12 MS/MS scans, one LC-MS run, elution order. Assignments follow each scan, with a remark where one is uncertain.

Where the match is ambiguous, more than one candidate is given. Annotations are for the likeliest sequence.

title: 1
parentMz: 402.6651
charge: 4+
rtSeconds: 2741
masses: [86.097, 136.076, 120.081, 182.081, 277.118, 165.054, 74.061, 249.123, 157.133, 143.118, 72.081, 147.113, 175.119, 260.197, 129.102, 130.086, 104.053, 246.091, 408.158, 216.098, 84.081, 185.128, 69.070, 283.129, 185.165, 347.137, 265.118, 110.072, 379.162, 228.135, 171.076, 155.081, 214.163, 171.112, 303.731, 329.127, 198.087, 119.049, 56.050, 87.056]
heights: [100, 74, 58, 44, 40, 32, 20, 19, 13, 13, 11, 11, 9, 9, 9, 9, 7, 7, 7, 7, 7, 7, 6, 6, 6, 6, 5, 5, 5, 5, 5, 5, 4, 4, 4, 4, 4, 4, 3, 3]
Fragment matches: none made
Match: no peptide assigned

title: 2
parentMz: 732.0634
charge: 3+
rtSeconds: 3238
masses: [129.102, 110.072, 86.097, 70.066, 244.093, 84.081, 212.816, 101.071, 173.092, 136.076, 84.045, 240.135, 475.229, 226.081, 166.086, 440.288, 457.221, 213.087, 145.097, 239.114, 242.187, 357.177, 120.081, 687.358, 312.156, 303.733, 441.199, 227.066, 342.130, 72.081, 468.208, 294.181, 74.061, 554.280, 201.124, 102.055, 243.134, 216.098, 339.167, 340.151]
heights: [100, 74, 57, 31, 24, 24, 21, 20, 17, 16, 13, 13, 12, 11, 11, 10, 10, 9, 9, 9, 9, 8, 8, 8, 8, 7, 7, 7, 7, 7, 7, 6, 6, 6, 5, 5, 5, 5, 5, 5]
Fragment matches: none made
Match: no peptide assigned

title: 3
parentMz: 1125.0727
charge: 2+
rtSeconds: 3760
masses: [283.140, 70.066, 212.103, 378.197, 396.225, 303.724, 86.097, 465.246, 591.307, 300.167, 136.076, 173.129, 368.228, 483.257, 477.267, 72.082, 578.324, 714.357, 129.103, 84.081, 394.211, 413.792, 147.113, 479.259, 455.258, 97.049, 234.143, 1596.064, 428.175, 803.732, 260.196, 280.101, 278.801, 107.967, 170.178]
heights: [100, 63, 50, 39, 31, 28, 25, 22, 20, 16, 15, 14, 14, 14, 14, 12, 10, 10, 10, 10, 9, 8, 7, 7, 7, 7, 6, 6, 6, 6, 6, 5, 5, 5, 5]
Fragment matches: 70.066 [imm P] | 72.082 [imm V] | 84.081 [imm K-NH3] | 86.097 [imm L/I] | 129.103 [y_1-H2O] | 147.113 [y_1] | 173.129 [a_2] | 212.103 [internal-PN] | 234.143 [y_2] | 283.140 [internal-PNA] | 378.197 [y_4] | 394.211 [b_4-H2O] | 396.225 [internal-LPNA] | 455.258 [a_5] | 465.246 [b_5-H2O] | 477.267 [y_5] | 483.257 [b_5] | 578.324 [b_6-H2O] | 591.307 [y_6]
Match: SLPNALTETDVVMSSINVGSSK (fairly confident, 90%)

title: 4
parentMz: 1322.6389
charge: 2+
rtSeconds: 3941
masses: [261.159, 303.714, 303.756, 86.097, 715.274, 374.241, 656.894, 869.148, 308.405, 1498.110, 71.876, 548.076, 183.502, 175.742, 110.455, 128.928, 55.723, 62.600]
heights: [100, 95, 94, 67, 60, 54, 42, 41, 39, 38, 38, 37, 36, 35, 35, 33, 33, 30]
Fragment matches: none made
Match: none found

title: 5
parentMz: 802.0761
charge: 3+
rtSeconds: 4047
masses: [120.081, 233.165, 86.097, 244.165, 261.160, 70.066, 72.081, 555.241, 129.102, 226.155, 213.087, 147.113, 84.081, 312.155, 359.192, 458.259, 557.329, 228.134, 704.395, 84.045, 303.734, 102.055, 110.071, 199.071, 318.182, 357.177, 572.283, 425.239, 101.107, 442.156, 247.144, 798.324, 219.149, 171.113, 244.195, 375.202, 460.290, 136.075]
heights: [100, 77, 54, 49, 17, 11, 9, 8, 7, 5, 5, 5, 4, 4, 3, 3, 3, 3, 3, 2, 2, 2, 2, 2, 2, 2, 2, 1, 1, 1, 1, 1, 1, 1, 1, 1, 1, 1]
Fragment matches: none made
Match: unknown

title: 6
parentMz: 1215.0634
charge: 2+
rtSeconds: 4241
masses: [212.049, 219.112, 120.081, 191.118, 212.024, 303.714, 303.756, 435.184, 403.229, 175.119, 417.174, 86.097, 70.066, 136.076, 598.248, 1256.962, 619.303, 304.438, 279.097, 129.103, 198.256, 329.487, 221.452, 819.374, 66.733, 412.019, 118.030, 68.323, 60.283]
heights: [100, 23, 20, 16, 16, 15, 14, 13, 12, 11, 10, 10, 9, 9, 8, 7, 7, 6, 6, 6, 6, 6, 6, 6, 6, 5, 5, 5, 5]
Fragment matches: none made
Match: unassigned

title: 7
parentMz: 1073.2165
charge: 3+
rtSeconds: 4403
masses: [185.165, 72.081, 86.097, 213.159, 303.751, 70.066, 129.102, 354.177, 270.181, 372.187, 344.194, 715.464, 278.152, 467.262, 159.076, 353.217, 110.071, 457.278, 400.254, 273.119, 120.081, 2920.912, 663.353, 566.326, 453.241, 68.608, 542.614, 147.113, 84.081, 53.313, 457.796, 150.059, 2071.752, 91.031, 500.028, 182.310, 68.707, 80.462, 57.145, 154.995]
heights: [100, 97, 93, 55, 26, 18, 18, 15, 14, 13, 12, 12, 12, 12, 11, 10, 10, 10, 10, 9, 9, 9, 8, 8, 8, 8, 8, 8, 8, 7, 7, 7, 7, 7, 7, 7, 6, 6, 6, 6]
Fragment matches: none made
Match: no reliable match

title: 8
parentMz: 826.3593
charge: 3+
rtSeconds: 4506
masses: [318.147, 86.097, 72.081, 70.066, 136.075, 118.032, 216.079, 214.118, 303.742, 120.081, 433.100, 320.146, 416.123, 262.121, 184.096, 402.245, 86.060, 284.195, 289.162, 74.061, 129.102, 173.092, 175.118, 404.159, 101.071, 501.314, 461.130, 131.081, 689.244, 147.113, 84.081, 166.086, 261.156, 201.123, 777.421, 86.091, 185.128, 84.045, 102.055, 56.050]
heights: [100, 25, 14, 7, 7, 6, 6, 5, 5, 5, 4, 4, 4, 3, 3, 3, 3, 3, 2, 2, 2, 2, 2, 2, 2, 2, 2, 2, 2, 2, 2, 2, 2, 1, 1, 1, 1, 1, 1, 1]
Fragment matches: none made
Match: none found

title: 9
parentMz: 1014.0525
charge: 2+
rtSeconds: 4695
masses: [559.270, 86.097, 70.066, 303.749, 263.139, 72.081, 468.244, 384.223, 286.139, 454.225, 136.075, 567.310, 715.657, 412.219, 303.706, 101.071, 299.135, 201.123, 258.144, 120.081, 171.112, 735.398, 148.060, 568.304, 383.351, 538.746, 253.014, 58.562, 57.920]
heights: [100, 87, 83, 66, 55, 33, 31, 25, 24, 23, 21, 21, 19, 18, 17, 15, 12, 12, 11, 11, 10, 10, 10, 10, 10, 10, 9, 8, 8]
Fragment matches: none made
Match: no peptide assigned

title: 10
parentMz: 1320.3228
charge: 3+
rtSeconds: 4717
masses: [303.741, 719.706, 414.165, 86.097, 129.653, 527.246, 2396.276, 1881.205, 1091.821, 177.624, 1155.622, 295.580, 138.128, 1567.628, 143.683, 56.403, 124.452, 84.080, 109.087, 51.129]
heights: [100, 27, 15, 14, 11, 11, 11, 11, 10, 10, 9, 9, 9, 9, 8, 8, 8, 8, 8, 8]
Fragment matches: none made
Match: no peptide assigned

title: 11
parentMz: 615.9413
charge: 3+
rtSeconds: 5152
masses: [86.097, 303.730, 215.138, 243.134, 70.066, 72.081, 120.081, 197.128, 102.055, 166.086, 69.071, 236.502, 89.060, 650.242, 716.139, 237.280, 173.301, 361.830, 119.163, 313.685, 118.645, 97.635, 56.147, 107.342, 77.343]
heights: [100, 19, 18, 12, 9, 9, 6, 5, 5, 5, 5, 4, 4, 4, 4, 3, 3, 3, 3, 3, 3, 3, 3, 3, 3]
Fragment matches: none made
Match: unidentified

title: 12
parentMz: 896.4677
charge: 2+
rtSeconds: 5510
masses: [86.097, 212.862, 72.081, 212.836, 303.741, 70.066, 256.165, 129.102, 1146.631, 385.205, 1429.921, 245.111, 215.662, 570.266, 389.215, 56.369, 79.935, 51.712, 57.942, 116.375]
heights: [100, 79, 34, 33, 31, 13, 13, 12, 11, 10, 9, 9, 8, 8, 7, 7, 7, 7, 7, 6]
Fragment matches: none made
Match: unknown

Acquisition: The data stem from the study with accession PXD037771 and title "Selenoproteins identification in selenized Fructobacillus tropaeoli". Source species: Fructobacillus tropaeoli. The sample: strain: CRL 2034; material: cell-free extract; medium: MRSf; time: 24 h growth; extract: size-exclusion chromatography selenium peak fraction, trypsin digest. Proteins were subjected to digestion with trypsin. Fragmentation by HCD; spectra measured on Q Exactive HF.